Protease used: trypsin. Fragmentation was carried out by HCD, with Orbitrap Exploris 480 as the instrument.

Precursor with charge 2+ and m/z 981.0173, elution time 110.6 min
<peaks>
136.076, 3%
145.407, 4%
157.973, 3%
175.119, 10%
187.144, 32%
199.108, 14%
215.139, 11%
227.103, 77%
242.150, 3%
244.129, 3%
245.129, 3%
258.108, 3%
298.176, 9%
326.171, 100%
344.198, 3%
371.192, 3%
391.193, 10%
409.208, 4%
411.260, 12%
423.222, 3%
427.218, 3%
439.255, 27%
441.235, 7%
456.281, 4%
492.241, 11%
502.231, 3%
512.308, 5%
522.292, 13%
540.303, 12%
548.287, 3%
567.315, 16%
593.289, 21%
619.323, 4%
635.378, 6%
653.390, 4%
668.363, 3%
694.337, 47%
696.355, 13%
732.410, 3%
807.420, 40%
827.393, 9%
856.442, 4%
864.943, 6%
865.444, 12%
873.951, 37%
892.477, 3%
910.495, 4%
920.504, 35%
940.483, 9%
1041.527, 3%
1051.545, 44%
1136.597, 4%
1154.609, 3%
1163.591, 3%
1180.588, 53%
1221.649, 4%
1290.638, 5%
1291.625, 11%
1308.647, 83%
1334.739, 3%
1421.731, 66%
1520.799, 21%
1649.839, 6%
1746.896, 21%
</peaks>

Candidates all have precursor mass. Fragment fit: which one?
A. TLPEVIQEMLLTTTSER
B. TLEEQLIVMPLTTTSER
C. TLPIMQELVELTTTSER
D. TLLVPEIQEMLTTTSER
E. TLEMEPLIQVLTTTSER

A, peptide TLPEVIQEMLLTTTSER. The b and y ion matches total 22 for A, 10 for B, 11 for C, 12 for D and 10 for E.

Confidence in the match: 99%
Matched peaks:
175.119 → y1+
187.144 → a2+
199.108 → internal PE-CO
215.139 → b2+
227.103 → internal PE
242.150 → internal IQ
326.171 → internal PEV
371.192 → internal IQE
391.193 → y3+
423.222 → b4-H2O+
439.255 → internal LPEV
441.235 → b4+
492.241 → y4+
502.231 → internal IQEM
512.308 → a5+
522.292 → b5-H2O+
540.303 → b5+
567.315 → internal PEVIQ
593.289 → y5+
635.378 → b6-H2O+
653.390 → b6+
694.337 → y6+
696.355 → internal PEVIQE
807.420 → y7+
864.943 → y15-H2O++
865.444 → y15-NH3++
873.951 → y15++
892.477 → b8-H2O+
910.495 → b8+
920.504 → y8+
1041.527 → b9+
1051.545 → y9+
1136.597 → b10-H2O+
1154.609 → b10+
1180.588 → y10+
1290.638 → y11-H2O+
1291.625 → y11-NH3+
1308.647 → y11+
1421.731 → y12+
1520.799 → y13+
1649.839 → y14+
1746.896 → y15+
Another precursor seems to contribute: EAGFDGTSAYAGESYDASALMLLAMQAAK (3+), giving b3+ 258.108, y5+ 548.287, y6+ 619.323, y7+ 732.410